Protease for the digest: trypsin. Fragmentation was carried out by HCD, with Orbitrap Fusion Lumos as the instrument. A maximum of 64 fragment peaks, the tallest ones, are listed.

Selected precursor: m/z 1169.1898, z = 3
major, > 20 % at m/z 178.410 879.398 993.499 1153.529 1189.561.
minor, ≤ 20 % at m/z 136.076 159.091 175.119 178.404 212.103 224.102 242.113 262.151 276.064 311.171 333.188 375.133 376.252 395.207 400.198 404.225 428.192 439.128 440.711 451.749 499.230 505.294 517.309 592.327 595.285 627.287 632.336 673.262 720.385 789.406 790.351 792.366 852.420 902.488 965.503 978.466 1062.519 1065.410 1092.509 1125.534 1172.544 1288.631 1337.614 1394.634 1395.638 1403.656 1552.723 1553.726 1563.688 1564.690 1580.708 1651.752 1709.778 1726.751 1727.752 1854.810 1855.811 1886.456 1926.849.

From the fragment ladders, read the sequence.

Precursor m/z = 1169.1898, charge = 3+, neutral mass = 3504.548 Da.

Reading the y ions from the C-terminus, with water plus a proton (19.018) as the start:
y1 175.119: +156.101 = R
y2 262.151: +87.032 = S
y3 333.188: +71.037 = A
y4 404.225: +71.037 = A
y5 517.309: +113.084 = L/I
y6 632.336: +115.027 = D
y7 792.366: +160.030 = C(+57.02)
y8 879.398: +87.032 = S
y9 978.466: +99.068 = V
y10 1092.509: +114.043 = N
y11 1189.561: +97.052 = P
y12 1288.631: +99.070 = V
y13 1403.656: +115.025 = D
y14 1563.688: +160.032 = C(+57.02)
y15 1726.751: +163.063 = Y
y 1854.810: +128.059 = a gap, perhaps Q, or A + G
From: last y ion; to: whole peptide (MH+); difference: 1650.74 = residues left unassigned

Series: b; read from: N-terminus; start: a proton (1.007):
b1 376.252: +375.245 = A with the terminal +304.21
b2 505.294: +129.042 = E
b3 592.327: +87.033 = S
b4 720.385: +128.058 = Q
b6 993.499: +273.114 = a gap, perhaps C(+57.02) + L/I, or S + W
b7 1153.529: +160.030 = C(+57.02)
b9 1337.614: +184.085 = a gap, perhaps P + S
b10 1394.634: +57.020 = G
b11 1580.708: +186.074 = W
b12 1651.752: +71.044 = A

So far the sequence reads (+304.21)-AESQ(273.114 Da)C(+57.02)(184.085 Da)GWA(128.059 Da)YC(+57.02)DVPNVSC(+57.02)DLAASR, with masses in place of the unread parts. L = Leu or Ile.

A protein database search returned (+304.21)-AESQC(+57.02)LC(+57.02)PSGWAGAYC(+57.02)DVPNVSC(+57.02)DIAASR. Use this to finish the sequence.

273.114: C(+57.02)L, 273.115 by calculation
184.085: PS, 184.085 by calculation
128.059: GA, 128.059 by calculation
Whole peptide: calculated 3504.549 Da, measured 3504.548.

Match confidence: high
Peaks accounted for: 175.119 is y1 | 262.151 is y2 | 333.188 is y3 | 404.225 is y4 | 517.309 is y5 | 632.336 is y6 | 792.366 is y7 | 879.398 is y8 | 978.466 is y9 | 1092.509 is y10 | 1189.561 is y11 | 595.285 is y11 2+ | 1288.631 is y12 | 1403.656 is y13 | 1563.688 is y14 | 1726.751 is y15 | 1854.810 is y17 | 376.252 is b1 | 505.294 is b2 | 592.327 is b3 | 720.385 is b4 | 993.499 is b6 | 1153.529 is b7 | 1337.614 is b9 | 1394.634 is b10 | 1580.708 is b11 | 1651.752 is b12 | 1172.544 is y11-NH3 | 965.503 is a6 | 1125.534 is a7 | 1552.723 is a11 | 212.103 is int(PN) | 224.102 is int(PSG-H2O) | 242.113 is int(PSG) | 276.064 is int(C(+57.02)D) | 311.171 is int(VPN) | 375.133 is int(C(+57.02)DV) | 428.192 is int(PSGW) | 439.128 is int(YC(+57.02)D) | 499.230 is int(PSGWA) | 673.262 is int(PNVSC(+57.02)D) | 136.076 is imm. Y | 159.091 is imm. W | 1395.638 is b10 isotope | 1553.726 is a11 isotope | 1564.690 is y14 isotope | 1727.752 is y15 isotope | 1855.811 is y17 isotope